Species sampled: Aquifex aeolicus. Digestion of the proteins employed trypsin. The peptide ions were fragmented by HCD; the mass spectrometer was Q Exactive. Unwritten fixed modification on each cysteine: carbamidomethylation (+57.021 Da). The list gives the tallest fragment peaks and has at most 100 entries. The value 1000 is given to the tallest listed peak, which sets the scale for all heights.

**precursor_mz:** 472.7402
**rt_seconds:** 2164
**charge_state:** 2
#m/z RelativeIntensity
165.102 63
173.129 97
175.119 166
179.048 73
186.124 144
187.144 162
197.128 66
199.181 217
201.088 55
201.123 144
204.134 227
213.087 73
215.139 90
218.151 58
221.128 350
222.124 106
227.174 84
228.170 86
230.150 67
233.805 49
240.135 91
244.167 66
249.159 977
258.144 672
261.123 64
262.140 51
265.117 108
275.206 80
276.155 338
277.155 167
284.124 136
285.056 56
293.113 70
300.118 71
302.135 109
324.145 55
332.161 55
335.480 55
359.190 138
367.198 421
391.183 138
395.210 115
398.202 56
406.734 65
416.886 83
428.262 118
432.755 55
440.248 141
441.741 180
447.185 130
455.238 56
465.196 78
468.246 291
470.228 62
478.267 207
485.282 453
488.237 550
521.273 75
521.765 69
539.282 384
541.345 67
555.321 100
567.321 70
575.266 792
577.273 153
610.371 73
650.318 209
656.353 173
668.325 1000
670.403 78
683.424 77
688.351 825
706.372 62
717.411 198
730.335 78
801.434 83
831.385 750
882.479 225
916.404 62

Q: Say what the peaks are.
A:
* 186.124 = y2-H2O
* 204.134 = y2
* 249.159 = a2
* 277.155 = b2
* 284.124 = int. EAT-H2O
* 302.135 = int. EAT
* 367.198 = y3
* 465.196 = int. YEAT
* 468.246 = y4
* 521.273 = y5-H2O
* 539.282 = y5
* 650.318 = y6-H2O
* 668.325 = y6
* 831.385 = y7

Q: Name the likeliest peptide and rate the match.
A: IYEATYGK
Assignment confidence: 0.99
Probably co-isolated: SGIISPDEK/2 at m/z 473.25, with b3 258.144, y2 276.155, y3 391.183, y4 488.237, y5 575.266, y6 688.351, y7 801.434